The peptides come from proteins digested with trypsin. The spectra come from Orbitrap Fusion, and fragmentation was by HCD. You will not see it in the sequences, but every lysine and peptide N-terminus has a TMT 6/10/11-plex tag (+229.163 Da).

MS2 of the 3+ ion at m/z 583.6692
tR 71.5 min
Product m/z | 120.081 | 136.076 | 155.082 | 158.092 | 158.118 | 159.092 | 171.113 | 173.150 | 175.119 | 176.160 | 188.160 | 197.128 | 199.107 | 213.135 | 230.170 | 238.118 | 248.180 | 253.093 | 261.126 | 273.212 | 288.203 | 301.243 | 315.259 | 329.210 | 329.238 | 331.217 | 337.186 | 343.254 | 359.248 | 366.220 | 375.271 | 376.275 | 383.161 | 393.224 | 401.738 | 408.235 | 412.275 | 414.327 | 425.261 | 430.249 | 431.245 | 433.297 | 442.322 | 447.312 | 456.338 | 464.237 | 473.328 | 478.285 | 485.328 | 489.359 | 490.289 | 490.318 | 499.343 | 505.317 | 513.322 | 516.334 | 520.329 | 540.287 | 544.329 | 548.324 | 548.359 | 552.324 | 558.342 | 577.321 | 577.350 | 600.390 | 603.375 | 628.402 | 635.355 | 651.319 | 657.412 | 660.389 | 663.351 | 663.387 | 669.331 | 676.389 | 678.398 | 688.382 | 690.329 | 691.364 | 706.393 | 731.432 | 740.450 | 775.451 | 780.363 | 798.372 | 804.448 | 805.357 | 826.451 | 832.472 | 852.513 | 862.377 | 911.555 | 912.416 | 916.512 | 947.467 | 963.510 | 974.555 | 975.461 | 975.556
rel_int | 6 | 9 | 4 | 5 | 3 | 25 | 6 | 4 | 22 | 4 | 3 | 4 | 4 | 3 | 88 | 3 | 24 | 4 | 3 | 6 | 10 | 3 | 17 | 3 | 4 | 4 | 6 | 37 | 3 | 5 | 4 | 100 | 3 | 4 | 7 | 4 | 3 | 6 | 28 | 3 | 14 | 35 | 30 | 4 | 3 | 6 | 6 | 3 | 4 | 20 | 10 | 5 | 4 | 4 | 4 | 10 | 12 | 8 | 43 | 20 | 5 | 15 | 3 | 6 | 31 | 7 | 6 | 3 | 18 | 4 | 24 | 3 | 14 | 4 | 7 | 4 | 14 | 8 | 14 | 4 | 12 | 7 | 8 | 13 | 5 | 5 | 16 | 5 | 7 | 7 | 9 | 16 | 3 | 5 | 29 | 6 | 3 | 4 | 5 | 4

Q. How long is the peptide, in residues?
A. Residues: 13.

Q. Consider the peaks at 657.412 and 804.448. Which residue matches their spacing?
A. The peaks are 147.036 apart, matching methionine (M) with oxidation with residue mass 147.035.

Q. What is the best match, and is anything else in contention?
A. SNIIM[Oxidation]LGPTGSGK (99%)

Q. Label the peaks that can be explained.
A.
* 376.275 = y1
* 230.170 = tag ion
* 544.329 = b3
* 433.297 = y2
* 577.350 = y4
* 657.412 = b4
* 804.448 = b5
* 678.398 = y5
* 431.245 = b2
* 775.451 = y6
* 520.329 = y3
* 516.334 = a3
* 740.450 = b5-CH4SO
* 832.472 = y7
* 975.556 = b7 iso1
* 974.555 = b7
* 660.389 = y5-H2O
* 359.248 = y1-NH3